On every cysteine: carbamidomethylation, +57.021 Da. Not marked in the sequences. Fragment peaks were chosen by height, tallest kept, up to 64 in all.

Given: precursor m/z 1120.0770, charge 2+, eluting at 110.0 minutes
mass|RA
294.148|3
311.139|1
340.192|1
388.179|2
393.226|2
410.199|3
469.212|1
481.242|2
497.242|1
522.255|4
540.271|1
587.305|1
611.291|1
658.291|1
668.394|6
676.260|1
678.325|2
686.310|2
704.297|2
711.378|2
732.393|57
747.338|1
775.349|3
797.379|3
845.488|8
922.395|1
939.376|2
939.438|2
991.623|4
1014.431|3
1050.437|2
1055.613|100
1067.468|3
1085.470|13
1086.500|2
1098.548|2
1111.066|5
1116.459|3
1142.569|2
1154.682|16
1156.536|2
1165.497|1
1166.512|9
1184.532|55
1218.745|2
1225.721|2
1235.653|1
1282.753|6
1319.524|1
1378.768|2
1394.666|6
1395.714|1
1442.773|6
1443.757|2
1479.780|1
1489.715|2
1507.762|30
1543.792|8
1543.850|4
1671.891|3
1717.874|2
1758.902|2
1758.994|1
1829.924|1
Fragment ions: [(294.148, "y2 +M(+15.99)K"), (522.255, "y4 +EV"), (732.393, "y6 +PI"), (845.488, "y7 +L"), (1055.613, "y9 +PL"), (1154.682, "y10 +V"), (1225.721, "y11 +A"), (1282.753, "y12 +G"), (1442.773, "y13 +C"), (1671.891, "y15 +QT"), (1758.902, "y16 +S"), (1829.924, "y17 +A"), (311.139, "b2 +FY"), (410.199, "b3 +V"), (481.242, "b4 +A"), (797.379, "b7 +SQT"), (1014.431, "b9 +CG"), (1085.470, "b10 +A"), (1184.532, "b11 +V"), (1394.666, "b13 +PL"), (1507.762, "b14 +L"), (1717.874, "b16 +PI"), (668.394, "y6-CH4SO"), (1218.745, "y12-CH4SO"), (1378.768, "y13-CH4SO"), (678.325, "b6-H2O"), (1067.468, "b10-H2O"), (1166.512, "b11-H2O"), (1156.536, "a11"), (1111.066, "parent-H2O^2"), (388.179, "ASQT internal")]
Proposed sequence: FYVASQTCGAVPLLPIEVM(+15.99)K
Conf.: 99%
Other possibilities: nothing close
Modifications: oxidation on M19; Formula: C102H163N23O29S2; Calculated mass: 2238.1428 Da; Precursor error: -1.5 ppm; Matched intensity: 85%; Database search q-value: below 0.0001; Precursor neutral mass: 2238.139 Da; Stretches of unproven order: F1-Y2, Q6-T7, P12-L13, P15-I16, E17-V18, M19-K20

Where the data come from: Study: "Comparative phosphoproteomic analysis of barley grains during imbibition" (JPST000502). The sample: organism: Hordeum vulgare; strain: Golden Promise; material: embryo; extract: phosphopeptide enrichment (HAMMOC, titania). Proteolysis: trypsin. Data acquired on TripleTOF 5600.